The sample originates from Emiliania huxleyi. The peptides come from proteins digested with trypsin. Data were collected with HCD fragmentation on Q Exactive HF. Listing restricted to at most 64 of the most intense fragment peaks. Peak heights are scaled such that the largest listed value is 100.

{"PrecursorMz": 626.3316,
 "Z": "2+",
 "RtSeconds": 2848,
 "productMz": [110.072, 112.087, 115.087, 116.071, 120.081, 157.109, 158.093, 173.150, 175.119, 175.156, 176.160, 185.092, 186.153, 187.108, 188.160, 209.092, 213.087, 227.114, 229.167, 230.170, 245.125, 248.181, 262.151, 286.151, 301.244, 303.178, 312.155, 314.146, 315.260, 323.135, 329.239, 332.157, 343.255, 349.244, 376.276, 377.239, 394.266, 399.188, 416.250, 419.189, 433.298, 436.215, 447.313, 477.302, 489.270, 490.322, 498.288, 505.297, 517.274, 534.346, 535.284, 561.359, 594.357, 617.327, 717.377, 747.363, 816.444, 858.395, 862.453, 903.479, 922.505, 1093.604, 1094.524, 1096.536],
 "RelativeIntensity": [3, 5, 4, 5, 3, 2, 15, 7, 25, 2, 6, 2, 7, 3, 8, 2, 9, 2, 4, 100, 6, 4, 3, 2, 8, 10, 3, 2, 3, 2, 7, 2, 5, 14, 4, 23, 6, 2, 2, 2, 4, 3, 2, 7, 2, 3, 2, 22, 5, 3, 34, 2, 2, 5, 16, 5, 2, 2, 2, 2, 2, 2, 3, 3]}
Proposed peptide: (+229.16)-FQPDVSSSR, very strong
Mods: a TMT 6/10/11-plex tag on the N-terminus
Matched intensity: 70%
Backbone bonds with an ion: 7 of 8
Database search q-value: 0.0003
Residues whose order the peaks leave open: P3-D4
Identified fragments:
* 112.087 = imm. R-NH3
* 120.081 = imm. F
* 157.109 = y1-H2O
* 158.093 = y1-NH3
* 175.119 = y1
* 185.092 = internal-PD-CO
* 187.108 = internal-VS
* 213.087 = internal-PD
* 230.170 = whole tag
* 245.125 = y2-NH3
* 262.151 = y2
* 312.155 = internal-PDV
* 332.157 = y3-NH3
* 349.244 = a1
* 377.239 = b1
* 399.188 = internal-PDVS
* 419.189 = y4-NH3
* 436.215 = y4
* 477.302 = a2
* 505.297 = b2
* 517.274 = y5-H2O
* 535.284 = y5
* 617.327 = p-H2O++
* 717.377 = b4
* 747.363 = y7
* 816.444 = b5
* 858.395 = y8-NH3
* 903.479 = b6